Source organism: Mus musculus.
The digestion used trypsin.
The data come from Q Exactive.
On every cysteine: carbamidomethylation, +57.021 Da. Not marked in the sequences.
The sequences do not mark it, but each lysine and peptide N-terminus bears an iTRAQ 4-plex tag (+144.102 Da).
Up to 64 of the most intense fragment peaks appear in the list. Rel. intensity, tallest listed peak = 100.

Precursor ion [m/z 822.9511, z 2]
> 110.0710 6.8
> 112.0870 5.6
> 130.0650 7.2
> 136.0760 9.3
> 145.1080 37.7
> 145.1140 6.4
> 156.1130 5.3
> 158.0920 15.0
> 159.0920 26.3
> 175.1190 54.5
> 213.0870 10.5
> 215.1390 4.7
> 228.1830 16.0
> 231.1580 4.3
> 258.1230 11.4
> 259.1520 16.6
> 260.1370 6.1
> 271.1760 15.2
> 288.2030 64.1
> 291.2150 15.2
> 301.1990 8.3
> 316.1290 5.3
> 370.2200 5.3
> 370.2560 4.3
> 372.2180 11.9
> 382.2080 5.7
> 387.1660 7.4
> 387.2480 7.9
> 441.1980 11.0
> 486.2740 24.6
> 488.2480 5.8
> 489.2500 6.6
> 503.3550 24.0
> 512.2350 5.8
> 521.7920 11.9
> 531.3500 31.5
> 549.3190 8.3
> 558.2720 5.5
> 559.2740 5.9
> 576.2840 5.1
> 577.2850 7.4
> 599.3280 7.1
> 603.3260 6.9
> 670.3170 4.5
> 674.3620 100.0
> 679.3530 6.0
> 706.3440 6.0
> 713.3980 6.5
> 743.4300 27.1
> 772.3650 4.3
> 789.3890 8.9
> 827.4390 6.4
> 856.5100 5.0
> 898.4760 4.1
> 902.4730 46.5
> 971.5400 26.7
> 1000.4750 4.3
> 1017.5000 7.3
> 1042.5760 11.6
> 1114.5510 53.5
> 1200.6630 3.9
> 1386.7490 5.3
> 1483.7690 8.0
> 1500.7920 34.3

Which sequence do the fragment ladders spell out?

The precursor m/z of 822.9511 at charge 2+ translates to a neutral mass of 1643.888 Da.

Series: y; read from: C-terminus; start: water plus a proton (19.018):
y1 175.1190: +156.1012 = R
y2 288.2030: +113.0840 = L/I
y4 603.3260: +315.1230 = perhaps E + W (order unknown)
y5 674.3620: +71.0360 = A
y6 789.3890: +115.0270 = D
y7 902.4730: +113.0840 = L/I
y8 1017.5000: +115.0270 = D
y9 1114.5510: +97.0510 = P
y10 1386.7490: +272.1980 = K(+144.10)
Spacing between the final y ion and MH+: 258.15 = N with the terminal +144.10

b ladder as read from the N-terminus, with a proton (1.007) as the base:
b1 259.1520: +258.1447 = N with the terminal +144.10
b2 531.3500: +272.1980 = K(+144.10)
b4 743.4300: +212.0800 = perhaps D + P (order unknown)
b5 856.5100: +113.0800 = L/I
b6 971.5400: +115.0300 = D
b7 1042.5760: +71.0360 = A

That gives NKPDLDA<gap 315.1230>LR; these steps do not settle the rest. Leu and Ile weigh the same, so both are written L.

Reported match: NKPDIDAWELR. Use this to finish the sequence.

- WE: calculated 315.122, observed 315.1230
The peptide's calculated mass is 1643.887 Da.

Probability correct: 99%
Marked peaks:
674.3620	y5
288.2030	y2
175.1190	y1
1114.5510	y9
902.4730	y7
145.1080	tag ion
531.3500	b2
743.4300	b4
971.5400	b6
159.0920	imm W
486.2740	b6^2
503.3550	a2
259.1520	b1
271.1760	y2-17
158.0920	y1-17
521.7920	b7^2
1042.5760	b7
258.1230	internal AW
441.1980	internal PDID
213.0870	internal PD
789.3890	y6
387.1660	internal AWE
1017.5000	y8
603.3260	y4
679.3530	b9^2
512.2350	internal PDIDA
112.0870	imm R-17
316.1290	internal WE
1386.7490	y10
856.5100	b5
772.3650	y6-17
370.2560	internal KP
1000.4750	y8-17
231.1580	a1